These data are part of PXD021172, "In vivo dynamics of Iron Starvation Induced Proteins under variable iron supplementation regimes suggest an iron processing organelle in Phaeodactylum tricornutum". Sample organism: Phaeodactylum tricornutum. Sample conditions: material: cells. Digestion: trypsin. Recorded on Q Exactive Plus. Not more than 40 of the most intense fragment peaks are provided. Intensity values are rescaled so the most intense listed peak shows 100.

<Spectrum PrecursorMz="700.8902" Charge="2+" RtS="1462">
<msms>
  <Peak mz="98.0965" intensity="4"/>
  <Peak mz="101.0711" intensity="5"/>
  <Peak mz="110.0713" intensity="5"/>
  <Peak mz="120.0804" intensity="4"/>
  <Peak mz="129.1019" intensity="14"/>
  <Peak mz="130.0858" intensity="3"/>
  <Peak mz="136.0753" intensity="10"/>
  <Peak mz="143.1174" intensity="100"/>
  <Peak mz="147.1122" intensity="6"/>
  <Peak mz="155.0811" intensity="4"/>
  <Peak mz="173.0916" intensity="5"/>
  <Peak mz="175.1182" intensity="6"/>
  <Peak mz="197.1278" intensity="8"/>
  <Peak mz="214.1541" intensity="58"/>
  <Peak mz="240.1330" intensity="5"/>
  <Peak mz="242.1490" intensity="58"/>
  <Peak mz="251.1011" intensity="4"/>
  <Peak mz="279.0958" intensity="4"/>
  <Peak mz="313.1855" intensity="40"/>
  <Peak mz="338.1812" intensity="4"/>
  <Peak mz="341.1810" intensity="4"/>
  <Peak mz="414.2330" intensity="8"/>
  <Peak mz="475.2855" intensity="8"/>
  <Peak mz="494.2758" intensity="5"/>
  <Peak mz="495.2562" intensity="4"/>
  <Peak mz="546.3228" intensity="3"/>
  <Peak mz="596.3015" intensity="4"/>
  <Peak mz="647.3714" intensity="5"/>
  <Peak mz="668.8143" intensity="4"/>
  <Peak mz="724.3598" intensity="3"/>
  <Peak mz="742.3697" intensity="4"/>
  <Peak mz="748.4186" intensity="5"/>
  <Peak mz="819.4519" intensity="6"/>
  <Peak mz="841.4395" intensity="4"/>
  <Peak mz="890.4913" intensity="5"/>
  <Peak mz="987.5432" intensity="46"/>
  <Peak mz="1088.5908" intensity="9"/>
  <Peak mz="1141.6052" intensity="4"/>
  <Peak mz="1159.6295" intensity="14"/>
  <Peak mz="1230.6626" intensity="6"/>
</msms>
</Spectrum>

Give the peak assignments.
147.1122 = y1; 475.2855 = y4; 546.3228 = y5; 647.3714 = y6; 748.4186 = y7; 819.4519 = y8; 890.4913 = y9; 987.5432 = y10; 494.2758 = y10^2; 1088.5908 = y11; 1159.6295 = y12; 1230.6626 = y13; 242.1490 = b2; 313.1855 = b3; 414.2330 = b4; 129.1019 = y1-H2O; 130.0858 = y1-NH3; 143.1174 = a1; 214.1541 = a2; 155.0811 = AT-H2O internal; 173.0916 = AT internal; 240.1330 = PAA internal; 341.1810 = AATP internal; 101.0711 = imm. Q

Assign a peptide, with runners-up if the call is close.
1. [+57.0215]-IAATPAATTATQVK 0.85

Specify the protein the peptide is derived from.
Uncharacterized protein (PTTT1_LOCUS9472, A0A8J9TG14), residues 258 to 271.

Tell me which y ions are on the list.
y1, y4, y5, y6, y7, y8, y9, y10, y11, y12 and y13.

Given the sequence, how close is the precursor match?
Theoretical m/z 700.8908; mass error -0.9 ppm.

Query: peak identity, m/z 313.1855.
Peak m/z 313.1855 -> b3: the first 3 residues (IAA), charge 1+.